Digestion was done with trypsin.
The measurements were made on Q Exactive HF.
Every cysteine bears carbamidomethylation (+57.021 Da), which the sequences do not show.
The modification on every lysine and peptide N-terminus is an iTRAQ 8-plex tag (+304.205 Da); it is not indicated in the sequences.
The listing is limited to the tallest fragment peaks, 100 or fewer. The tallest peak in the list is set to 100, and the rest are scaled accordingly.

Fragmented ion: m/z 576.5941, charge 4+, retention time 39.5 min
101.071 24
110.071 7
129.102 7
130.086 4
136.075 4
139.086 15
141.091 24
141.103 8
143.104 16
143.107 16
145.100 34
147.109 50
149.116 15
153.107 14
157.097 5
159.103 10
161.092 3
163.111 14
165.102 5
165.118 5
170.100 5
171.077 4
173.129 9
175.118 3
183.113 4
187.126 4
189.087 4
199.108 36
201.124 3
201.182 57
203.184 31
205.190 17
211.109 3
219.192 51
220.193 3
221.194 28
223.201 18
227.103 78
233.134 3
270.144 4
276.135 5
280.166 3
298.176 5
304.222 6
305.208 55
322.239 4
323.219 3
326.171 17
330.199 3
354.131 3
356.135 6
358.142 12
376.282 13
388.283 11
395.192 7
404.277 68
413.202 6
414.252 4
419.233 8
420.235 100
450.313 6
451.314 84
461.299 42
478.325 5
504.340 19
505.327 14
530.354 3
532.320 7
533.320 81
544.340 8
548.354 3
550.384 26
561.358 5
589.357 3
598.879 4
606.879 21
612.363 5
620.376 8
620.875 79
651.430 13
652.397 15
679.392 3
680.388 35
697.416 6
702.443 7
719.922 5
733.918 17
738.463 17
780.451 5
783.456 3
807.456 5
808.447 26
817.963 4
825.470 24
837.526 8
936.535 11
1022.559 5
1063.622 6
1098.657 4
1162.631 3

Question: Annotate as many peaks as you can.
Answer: 101.071: immonium Q | 305.208: intact tag | 326.171: PEV internal | 413.202: PEVS internal | 420.235: b1 | 451.314: y1 | 505.327: a2 | 532.320: y7^2+ | 533.320: b2 | 550.384: y2 | 612.363: b5-NH3^2+ | 620.875: b5^2+ | 651.430: y3 | 652.397: a3 | 680.388: b3 | 733.918: b7^2+ | 738.463: y4 | 780.451: a4 | 783.456: b8^2+ | 808.447: b4 | 817.963: b9-H2O^2+ | 837.526: y5 | 1063.622: y7

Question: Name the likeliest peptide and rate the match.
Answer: DLFQKPEVSTVK 99%

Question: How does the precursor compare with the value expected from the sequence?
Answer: The calculated m/z equals 576.5989; accordingly, the error equals -8.3 ppm.

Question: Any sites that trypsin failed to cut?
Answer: No, none.

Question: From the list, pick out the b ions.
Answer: b1, b2, b3, b4, b5, b7 and b8.

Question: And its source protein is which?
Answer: Heat shock 70 kDa protein 12A (HSPA12A, A0A452DNU9), residues 482 to 493 (other genes whose proteins hold it: 1).